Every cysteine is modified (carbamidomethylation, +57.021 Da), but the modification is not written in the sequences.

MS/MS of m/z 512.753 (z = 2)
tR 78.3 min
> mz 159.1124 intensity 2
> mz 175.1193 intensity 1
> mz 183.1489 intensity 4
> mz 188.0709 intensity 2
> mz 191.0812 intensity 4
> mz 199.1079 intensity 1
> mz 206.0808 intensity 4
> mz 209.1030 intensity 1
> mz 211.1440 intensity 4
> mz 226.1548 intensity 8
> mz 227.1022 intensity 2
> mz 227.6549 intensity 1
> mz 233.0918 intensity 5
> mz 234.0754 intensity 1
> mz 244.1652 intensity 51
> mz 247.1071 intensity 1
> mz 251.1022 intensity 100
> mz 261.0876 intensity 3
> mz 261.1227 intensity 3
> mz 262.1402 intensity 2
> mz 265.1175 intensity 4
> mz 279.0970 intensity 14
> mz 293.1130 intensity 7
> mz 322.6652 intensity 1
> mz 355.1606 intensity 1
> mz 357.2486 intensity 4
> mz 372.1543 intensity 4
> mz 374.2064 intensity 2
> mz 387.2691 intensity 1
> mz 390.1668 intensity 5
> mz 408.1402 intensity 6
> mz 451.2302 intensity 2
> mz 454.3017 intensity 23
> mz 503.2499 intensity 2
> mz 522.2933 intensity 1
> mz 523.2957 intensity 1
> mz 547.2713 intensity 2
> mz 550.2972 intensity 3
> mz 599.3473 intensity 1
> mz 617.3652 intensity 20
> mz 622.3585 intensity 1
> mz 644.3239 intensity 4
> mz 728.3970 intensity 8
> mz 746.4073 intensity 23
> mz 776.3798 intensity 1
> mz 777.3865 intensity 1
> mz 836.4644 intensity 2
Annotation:
244.1652 y2 +PK
357.2486 y3 +L
454.3017 y4 +P
227.6549 y4²⁺
617.3652 y5 +Y
746.4073 y6 +E
279.0970 b2 +DY
408.1402 b3 +E
226.1548 y2-H2O
728.3970 y6-H2O
261.0876 b2-H2O
251.1022 a2
183.1489 int. PL-CO
211.1440 int. PL
261.1227 int. YP
265.1175 int. YE-CO
293.1130 int. YE
372.1543 int. EYP-H2O
374.2064 int. YPL
390.1668 int. EYP
503.2499 int. EYPL
Interpretation: DYEYPLPK (0.99)
Mods: none
Intensity explained: 85%
Protein: Large ribosomal subunit protein uL4 (rplD, O66432)
Position in protein: 85-92
Species: Aquifex aeolicus
Precursor neutral mass: 1023.491 Da
Residues the ladder does not order: D1-Y2, P7-K8

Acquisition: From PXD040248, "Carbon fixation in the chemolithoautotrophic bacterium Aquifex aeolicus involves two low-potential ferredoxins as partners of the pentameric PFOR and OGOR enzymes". Origin (species): Aquifex aeolicus. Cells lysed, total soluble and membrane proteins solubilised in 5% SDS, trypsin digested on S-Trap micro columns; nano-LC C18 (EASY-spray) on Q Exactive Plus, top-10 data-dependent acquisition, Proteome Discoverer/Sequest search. Recorded for this sample: strain: VF5; material: cells; medium: SME mineral medium with thiosulfate under H2/CO2; time: late exponential phase; extract: total protein extract (5% SDS), S-Trap digestion. Proteolytic enzyme: trypsin. Note that fragmentation was by HCD.